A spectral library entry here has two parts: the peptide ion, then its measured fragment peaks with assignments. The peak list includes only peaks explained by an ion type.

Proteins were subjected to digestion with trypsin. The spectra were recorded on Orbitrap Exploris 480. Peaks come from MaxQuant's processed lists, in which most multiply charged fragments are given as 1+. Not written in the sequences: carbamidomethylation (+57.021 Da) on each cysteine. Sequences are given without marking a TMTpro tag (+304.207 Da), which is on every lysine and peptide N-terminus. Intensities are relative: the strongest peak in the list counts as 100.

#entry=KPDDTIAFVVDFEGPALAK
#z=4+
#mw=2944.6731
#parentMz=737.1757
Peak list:
#1 120.080   35 = F immonium
#2 141.102   6 = internal-PA-CO
#3 155.081   7 = internal-GP
#4 169.097   8 = internal-PA
#5 226.118   6 = internal-GPA
#6 369.261   6 = b_1^2+
#7 451.319   36 = y_1
#8 475.300   3 = b_3^2+
#9 522.356   64 = y_2
#10 635.440   17 = y_3
#11 706.475   3 = y_4
#12 803.529   6 = y_5
#13 860.551   6 = y_6
#14 1064.621   11 = b_4
#15 1072.083   2 = b_14^2+
#16 1165.668   17 = b_5
#17 1278.750   37 = b_6
#18 1349.789   100 = b_7
#19 1468.859   10 = a_8
#20 1496.854   84 = b_8
#21 1595.924   45 = b_9
END
Assignment confidence: confident

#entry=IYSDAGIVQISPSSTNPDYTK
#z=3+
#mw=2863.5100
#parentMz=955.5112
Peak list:
#1 136.075   1 = Y immonium
#2 157.096   3 = internal-SP-CO
#3 167.081   2 = internal-SP-H2O
#4 185.091   6 = internal-SP
#5 201.123   2 = internal-IS
#6 213.086   3 = internal-PD
#7 214.154   2 = internal-QI-CO
#8 228.133   10 = internal-VQ
#9 242.149   3 = internal-QI
#10 254.113   4 = internal-SPS-H2O
#11 272.123   2 = internal-SPS
#12 305.213   3 = cleaved tag
#13 311.170   3 = internal-QIS-H2O
#14 329.181   2 = internal-QIS
#15 341.217   2 = internal-IVQ
#16 390.302   3 = a_1
#17 418.297   10 = b_1
#18 451.318   15 = y_1
#19 487.213   4 = internal-PSSTN
#20 552.365   17 = y_2
#21 581.360   7 = b_2
#22 668.391   3 = b_3
#23 715.428   19 = y_3
#24 783.417   19 = b_4
#25 830.455   6 = y_4
#26 854.453   18 = b_5
#27 893.465   1 = b_6-H2O
#28 909.497   2 = y_5-H2O
#29 910.473   6 = y_5-NH3
#30 911.475   100 = b_6
#31 927.506   57 = y_5
#32 996.564   9 = a_7
#33 1024.558   62 = b_7
#34 1041.549   8 = y_6
#35 1123.625   31 = b_8
#36 1142.598   4 = y_7
#37 1223.690   2 = a_9
#38 1229.627   2 = y_8
#39 1251.684   17 = b_9
#40 1316.658   2 = y_9
#41 1364.767   6 = b_10
#42 1395.692   4 = y_10-H2O
#43 1413.712   21 = y_10
#44 1433.786   2 = b_11-H2O
#45 1451.800   4 = b_11
#46 1500.750   8 = y_11
END
Assignment confidence: confident